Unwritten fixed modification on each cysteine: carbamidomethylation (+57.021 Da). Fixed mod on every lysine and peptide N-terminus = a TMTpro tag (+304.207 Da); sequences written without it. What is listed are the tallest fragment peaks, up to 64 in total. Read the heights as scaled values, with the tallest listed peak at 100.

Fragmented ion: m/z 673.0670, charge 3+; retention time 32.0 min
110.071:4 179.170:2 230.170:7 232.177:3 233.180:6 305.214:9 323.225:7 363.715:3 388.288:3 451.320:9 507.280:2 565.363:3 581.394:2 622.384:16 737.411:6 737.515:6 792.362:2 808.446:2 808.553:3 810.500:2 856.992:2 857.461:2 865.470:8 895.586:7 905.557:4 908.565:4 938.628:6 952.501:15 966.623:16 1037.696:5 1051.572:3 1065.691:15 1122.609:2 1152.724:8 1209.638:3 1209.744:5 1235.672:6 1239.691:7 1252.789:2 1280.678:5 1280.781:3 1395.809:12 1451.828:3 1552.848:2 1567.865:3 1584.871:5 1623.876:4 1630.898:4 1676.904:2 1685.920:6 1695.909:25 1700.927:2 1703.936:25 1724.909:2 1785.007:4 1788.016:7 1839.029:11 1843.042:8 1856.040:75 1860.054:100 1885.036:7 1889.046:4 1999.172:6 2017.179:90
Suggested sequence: KASAVSGADGNK [confident]
Explained intensity: 41% | Protein's organism: Rattus norvegicus
Identified fragments: y1 at 451.320; y2 at 565.363; y3 at 622.384; y4 at 737.411; y5 at 808.446; y6 at 865.470; y7 at 952.501; y8 at 1051.572; y9 at 1122.609; y10 at 1209.638; y11 at 1280.678; b1 at 737.515; b2 at 808.553; b3 at 895.586; b4 at 966.623; b5 at 1065.691; b6 at 1152.724; b7 at 1209.744; b8 at 1280.781; b9 at 1395.809; a4 at 938.628; a5 at 1037.696; a8 at 1252.789; parent at 2017.179; tag ion at 305.214

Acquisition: Source organism: Rattus norvegicus. Digestion of the proteins employed trypsin. These spectra were measured on Q Exactive HF.